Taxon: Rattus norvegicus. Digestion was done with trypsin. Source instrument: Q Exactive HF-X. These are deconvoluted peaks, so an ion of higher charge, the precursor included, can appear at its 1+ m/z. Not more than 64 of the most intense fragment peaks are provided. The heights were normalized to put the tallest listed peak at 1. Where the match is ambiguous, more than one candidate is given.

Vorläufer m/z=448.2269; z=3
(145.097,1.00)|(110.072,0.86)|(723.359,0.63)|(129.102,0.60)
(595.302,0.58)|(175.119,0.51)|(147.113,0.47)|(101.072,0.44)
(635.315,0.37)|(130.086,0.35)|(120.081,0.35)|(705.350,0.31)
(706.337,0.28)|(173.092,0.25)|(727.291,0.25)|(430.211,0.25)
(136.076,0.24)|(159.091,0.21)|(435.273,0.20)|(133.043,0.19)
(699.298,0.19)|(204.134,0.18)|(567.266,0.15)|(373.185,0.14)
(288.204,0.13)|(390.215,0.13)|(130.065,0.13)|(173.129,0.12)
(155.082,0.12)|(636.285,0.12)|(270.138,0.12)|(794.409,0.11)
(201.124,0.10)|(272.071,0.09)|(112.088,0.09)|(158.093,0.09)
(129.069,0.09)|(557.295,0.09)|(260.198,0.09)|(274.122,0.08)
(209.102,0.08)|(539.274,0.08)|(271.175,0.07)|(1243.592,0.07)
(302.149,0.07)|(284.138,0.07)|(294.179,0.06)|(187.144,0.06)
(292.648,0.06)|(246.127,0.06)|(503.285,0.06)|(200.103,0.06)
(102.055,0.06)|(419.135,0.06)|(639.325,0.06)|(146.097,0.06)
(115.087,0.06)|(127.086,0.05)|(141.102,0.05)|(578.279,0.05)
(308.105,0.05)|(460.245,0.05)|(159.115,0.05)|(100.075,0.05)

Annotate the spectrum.
110.07: immonium H, 129.10: y1-H2O, 147.11: y1, 130.09: y1-NH3, 727.29: b6, 430.21: b4, 159.09: immonium W, 133.04: immonium C(cam), 699.30: a6, 204.13: y2, 567.27: b5, 373.19: b3, 390.22: y3, 112.09: immonium R-NH3, 539.27: a5, 284.14: b5^2

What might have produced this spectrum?
RTDGHC[+57.0215]LIWGK, probability 0.99